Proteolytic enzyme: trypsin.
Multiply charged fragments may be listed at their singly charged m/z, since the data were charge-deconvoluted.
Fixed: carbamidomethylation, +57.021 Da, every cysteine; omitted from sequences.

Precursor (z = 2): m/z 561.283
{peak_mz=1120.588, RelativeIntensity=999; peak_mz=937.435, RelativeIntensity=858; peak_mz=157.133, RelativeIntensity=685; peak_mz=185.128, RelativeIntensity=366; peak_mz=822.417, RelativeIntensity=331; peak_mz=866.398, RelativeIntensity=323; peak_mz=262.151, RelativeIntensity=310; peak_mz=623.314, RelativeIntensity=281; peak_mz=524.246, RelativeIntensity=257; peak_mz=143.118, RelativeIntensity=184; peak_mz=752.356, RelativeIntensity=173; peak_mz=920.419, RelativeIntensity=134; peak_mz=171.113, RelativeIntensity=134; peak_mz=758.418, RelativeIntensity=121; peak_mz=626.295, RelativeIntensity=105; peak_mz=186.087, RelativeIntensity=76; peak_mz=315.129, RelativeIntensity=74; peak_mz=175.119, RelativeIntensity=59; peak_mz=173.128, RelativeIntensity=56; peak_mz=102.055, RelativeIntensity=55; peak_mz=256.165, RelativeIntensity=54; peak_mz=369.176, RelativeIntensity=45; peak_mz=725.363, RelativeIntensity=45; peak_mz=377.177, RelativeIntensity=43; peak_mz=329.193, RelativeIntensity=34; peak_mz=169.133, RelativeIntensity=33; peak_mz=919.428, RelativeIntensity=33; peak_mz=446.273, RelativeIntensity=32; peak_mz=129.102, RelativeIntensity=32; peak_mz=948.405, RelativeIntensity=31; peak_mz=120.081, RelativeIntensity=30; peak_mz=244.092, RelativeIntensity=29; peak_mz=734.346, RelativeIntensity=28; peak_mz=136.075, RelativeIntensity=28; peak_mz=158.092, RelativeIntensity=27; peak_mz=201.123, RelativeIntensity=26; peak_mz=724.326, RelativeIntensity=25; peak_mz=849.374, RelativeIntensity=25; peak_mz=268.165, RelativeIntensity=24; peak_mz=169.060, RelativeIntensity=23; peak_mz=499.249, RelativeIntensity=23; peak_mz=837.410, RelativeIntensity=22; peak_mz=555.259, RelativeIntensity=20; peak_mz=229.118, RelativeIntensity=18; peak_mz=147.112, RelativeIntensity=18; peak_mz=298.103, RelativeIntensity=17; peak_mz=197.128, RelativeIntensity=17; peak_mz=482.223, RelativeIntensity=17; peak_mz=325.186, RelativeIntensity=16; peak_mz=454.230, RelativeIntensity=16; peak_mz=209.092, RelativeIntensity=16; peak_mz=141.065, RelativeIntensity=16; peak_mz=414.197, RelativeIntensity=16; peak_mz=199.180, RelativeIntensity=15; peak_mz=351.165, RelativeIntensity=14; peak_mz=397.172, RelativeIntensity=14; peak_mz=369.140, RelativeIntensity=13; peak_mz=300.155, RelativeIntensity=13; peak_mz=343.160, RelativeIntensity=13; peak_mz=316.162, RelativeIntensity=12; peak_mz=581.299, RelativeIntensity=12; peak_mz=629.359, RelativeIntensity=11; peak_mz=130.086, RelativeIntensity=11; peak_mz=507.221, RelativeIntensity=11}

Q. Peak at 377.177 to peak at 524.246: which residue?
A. Difference 147.069, in line with phenylalanine (F) (residue mass 147.068).

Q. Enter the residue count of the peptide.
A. Its length is 10 residues.

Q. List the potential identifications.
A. AIANEVFDSR
Match probability: 0.99

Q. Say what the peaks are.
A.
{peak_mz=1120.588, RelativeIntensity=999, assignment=?; peak_mz=937.435, RelativeIntensity=858, assignment=y8; peak_mz=157.133, RelativeIntensity=685, assignment=a2; peak_mz=185.128, RelativeIntensity=366, assignment=b2; peak_mz=822.417, RelativeIntensity=331, assignment=?; peak_mz=866.398, RelativeIntensity=323, assignment=y7; peak_mz=262.151, RelativeIntensity=310, assignment=y2; peak_mz=623.314, RelativeIntensity=281, assignment=y5; peak_mz=524.246, RelativeIntensity=257, assignment=y4; peak_mz=143.118, RelativeIntensity=184, assignment=?; peak_mz=752.356, RelativeIntensity=173, assignment=y6; peak_mz=920.419, RelativeIntensity=134, assignment=?; peak_mz=171.113, RelativeIntensity=134, assignment=?; peak_mz=758.418, RelativeIntensity=121, assignment=?; peak_mz=626.295, RelativeIntensity=105, assignment=?; peak_mz=186.087, RelativeIntensity=76, assignment=internal-AN; peak_mz=315.129, RelativeIntensity=74, assignment=internal-ANE; peak_mz=175.119, RelativeIntensity=59, assignment=y1; peak_mz=173.128, RelativeIntensity=56, assignment=?; peak_mz=102.055, RelativeIntensity=55, assignment=imm E; peak_mz=256.165, RelativeIntensity=54, assignment=b3; peak_mz=369.176, RelativeIntensity=45, assignment=?; peak_mz=725.363, RelativeIntensity=45, assignment=?; peak_mz=377.177, RelativeIntensity=43, assignment=y3; peak_mz=329.193, RelativeIntensity=34, assignment=?; peak_mz=169.133, RelativeIntensity=33, assignment=?; peak_mz=919.428, RelativeIntensity=33, assignment=y8-H2O; peak_mz=446.273, RelativeIntensity=32, assignment=?; peak_mz=129.102, RelativeIntensity=32, assignment=?; peak_mz=948.405, RelativeIntensity=31, assignment=?; peak_mz=120.081, RelativeIntensity=30, assignment=imm F; peak_mz=244.092, RelativeIntensity=29, assignment=internal-NE; peak_mz=734.346, RelativeIntensity=28, assignment=y6-H2O; peak_mz=136.075, RelativeIntensity=28, assignment=?; peak_mz=158.092, RelativeIntensity=27, assignment=y1-NH3; peak_mz=201.123, RelativeIntensity=26, assignment=internal-EV-CO; peak_mz=724.326, RelativeIntensity=25, assignment=?; peak_mz=849.374, RelativeIntensity=25, assignment=y7-NH3; peak_mz=268.165, RelativeIntensity=24, assignment=?; peak_mz=169.060, RelativeIntensity=23, assignment=?; peak_mz=499.249, RelativeIntensity=23, assignment=b5; peak_mz=837.410, RelativeIntensity=22, assignment=?; peak_mz=555.259, RelativeIntensity=20, assignment=?; peak_mz=229.118, RelativeIntensity=18, assignment=internal-EV; peak_mz=147.112, RelativeIntensity=18, assignment=?; peak_mz=298.103, RelativeIntensity=17, assignment=?; peak_mz=197.128, RelativeIntensity=17, assignment=?; peak_mz=482.223, RelativeIntensity=17, assignment=b5-NH3; peak_mz=325.186, RelativeIntensity=16, assignment=?; peak_mz=454.230, RelativeIntensity=16, assignment=?; peak_mz=209.092, RelativeIntensity=16, assignment=?; peak_mz=141.065, RelativeIntensity=16, assignment=?; peak_mz=414.197, RelativeIntensity=16, assignment=internal-ANEV; peak_mz=199.180, RelativeIntensity=15, assignment=?; peak_mz=351.165, RelativeIntensity=14, assignment=?; peak_mz=397.172, RelativeIntensity=14, assignment=?; peak_mz=369.140, RelativeIntensity=13, assignment=?; peak_mz=300.155, RelativeIntensity=13, assignment=?; peak_mz=343.160, RelativeIntensity=13, assignment=internal-NEV; peak_mz=316.162, RelativeIntensity=12, assignment=?; peak_mz=581.299, RelativeIntensity=12, assignment=?; peak_mz=629.359, RelativeIntensity=11, assignment=?; peak_mz=130.086, RelativeIntensity=11, assignment=?; peak_mz=507.221, RelativeIntensity=11, assignment=y4-NH3}